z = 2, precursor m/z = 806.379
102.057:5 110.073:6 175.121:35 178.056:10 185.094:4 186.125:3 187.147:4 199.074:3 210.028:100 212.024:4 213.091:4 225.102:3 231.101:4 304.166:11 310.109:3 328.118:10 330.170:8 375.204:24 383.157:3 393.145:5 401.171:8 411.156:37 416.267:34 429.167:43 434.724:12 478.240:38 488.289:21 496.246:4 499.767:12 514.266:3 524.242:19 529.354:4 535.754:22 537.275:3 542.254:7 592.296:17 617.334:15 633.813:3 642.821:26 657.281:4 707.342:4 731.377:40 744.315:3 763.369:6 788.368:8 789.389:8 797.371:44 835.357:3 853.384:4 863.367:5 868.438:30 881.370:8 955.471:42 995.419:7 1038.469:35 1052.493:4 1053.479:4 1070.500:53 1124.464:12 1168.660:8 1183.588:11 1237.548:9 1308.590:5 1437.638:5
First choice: (pyro)-QSETLDSHNELAER (prob. 99%)
Modified residues: cyclisation to pyroglutamate on the N-terminus | Chemical formula: C65H102N20O28 | Bond coverage: 12 of 13 | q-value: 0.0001 | Protein match: Large ribosomal subunit assembly factor BipA (typA, A0AAW9JUU0) | Organism: Carnobacterium maltaromaticum
Fragment assignments: 102.06 is imm E | 110.07 is imm H | 175.12 is y1 | 199.07 is b2 | 213.09 is internal ET-H2O | 225.10 is internal SH | 231.10 is internal ET | 304.17 is y2 | 310.11 is b3-H2O | 328.12 is b3 | 330.17 is internal TLD | 375.20 is y3 | 401.17 is a4 | 411.16 is b4-H2O | 429.17 is b4 | 434.72 is y7++ | 478.24 is y8++ | 488.29 is y4 | 524.24 is b5-H2O | 535.75 is y9++ | 542.25 is b5 | 592.30 is y10++ | 617.33 is y5 | 633.81 is y11-H2O++ | 642.82 is y11++ | 657.28 is b6 | 707.34 is y12++ | 731.38 is y6 | 744.32 is b7 | 797.37 is prec-H2O++ | 853.38 is a8 | 863.37 is b8-H2O | 868.44 is y7 | 881.37 is b8 | 955.47 is y8 | 995.42 is b9 | 1052.49 is y9-H2O | 1053.48 is y9-NH3 | 1070.50 is y9 | 1124.46 is b10 | 1183.59 is y10 | 1237.55 is b11 | 1308.59 is b12 | 1437.64 is b13

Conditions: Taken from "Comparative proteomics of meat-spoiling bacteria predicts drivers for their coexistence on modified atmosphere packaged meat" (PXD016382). Conditions of this sample: material: bacterial cells; medium: meat simulation medium; time: exponential growth phase. Enzyme used for proteolysis: trypsin. Fragment spectra were generated by HCD and measured on Q Exactive HF-X.